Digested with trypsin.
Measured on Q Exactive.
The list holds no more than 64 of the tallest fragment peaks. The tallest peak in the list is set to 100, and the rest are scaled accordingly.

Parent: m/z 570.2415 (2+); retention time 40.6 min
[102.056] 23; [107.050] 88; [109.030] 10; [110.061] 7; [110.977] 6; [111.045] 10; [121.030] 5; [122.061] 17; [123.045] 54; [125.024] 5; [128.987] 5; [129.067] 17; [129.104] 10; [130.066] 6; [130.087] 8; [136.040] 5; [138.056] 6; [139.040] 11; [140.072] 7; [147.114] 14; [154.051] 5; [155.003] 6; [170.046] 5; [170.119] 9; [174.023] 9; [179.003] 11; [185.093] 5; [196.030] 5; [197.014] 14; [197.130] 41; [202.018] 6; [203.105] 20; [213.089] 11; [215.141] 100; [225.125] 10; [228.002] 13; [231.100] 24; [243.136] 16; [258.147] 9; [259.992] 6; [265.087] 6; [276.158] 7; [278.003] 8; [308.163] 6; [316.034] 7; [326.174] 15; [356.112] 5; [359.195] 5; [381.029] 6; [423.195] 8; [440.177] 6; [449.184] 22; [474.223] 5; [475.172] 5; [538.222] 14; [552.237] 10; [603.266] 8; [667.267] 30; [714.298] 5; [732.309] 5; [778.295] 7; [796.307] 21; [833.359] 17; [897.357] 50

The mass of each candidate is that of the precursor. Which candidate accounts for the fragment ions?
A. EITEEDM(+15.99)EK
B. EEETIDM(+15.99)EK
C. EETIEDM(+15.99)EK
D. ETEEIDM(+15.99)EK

Select A (EITEEDM(+15.99)EK). b and y ion matches: 9 for A, 4 for B, 5 for C and 5 for D.

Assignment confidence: confident
Marked peaks:
a2	215.141
y7	897.357
y5	667.267
a1	102.056
y7++	449.184
y6	796.307
y7-CH4SO	833.359
b2	243.136
b3-H2O	326.174
y4	538.222
y1	147.114
y1-H2O	129.104
b2-H2O	225.125
y2-H2O	258.147
y5-CH4SO	603.266
y3	423.195
y1-NH3	130.087
y6-H2O	778.295
y2	276.158
y7-H2O++	440.177
int TEED	475.172
y3-CH4SO	359.195
y4-CH4SO	474.223
y6-CH4SO	732.309